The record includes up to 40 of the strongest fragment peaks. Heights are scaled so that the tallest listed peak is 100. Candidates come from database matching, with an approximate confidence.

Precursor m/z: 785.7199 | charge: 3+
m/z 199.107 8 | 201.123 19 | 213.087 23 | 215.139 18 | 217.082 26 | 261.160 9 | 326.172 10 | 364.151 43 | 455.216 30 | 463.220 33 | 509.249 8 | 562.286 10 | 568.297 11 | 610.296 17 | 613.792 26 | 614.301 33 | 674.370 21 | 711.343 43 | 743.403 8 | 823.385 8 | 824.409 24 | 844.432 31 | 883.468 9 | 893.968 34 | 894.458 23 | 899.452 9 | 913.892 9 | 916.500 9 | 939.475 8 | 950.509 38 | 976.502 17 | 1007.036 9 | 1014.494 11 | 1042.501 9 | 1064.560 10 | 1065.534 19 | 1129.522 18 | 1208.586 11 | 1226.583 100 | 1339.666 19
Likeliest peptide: SEFVVPDLELPSW(+31.99)LTTGNYR
Certainty: 85%
Next best: none close
Modifications: dioxidation on W13; Calculated monoisotopic mass: 2354.1430 Da; Bond coverage: 11 of 19; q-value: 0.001; Observed mass: 2354.138 Da; Residues the ladder does not order: S1-E2, P6-E9, W13-L14, G17-R20
Annotation:
m/z 199.107 8 = unknown | 201.123 19 = unknown | 213.087 23 = int(PD) | 215.139 18 = int(LT) | 217.082 26 = b(2) | 261.160 9 = unknown | 326.172 10 = int(PDL) | 364.151 43 = b(3) | 455.216 30 = int(PDLE) | 463.220 33 = b(4) | 509.249 8 = y(4) | 562.286 10 = b(5) | 568.297 11 = int(PDLEL) | 610.296 17 = y(5) | 613.792 26 = y(10)^2 | 614.301 33 = unknown | 674.370 21 = unknown | 711.343 43 = y(6) | 743.403 8 = unknown | 823.385 8 = unknown | 824.409 24 = unknown | 844.432 31 = unknown | 883.468 9 = unknown | 893.968 34 = unknown | 894.458 23 = unknown | 899.452 9 = unknown | 913.892 9 = unknown | 916.500 9 = unknown | 939.475 8 = unknown | 950.509 38 = unknown | 976.502 17 = unknown | 1007.036 9 = unknown | 1014.494 11 = unknown | 1042.501 9 = y(8) | 1064.560 10 = unknown | 1065.534 19 = unknown | 1129.522 18 = y(9) | 1208.586 11 = unknown | 1226.583 100 = y(10) | 1339.666 19 = y(11)

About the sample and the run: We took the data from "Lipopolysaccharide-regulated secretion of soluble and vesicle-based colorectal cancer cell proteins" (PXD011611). The material is from Homo sapiens. Sample conditions: health: colorectal cancer. Digestion protease: trypsin. The measurements used Q Exactive as the mass spectrometer and HCD for fragmentation.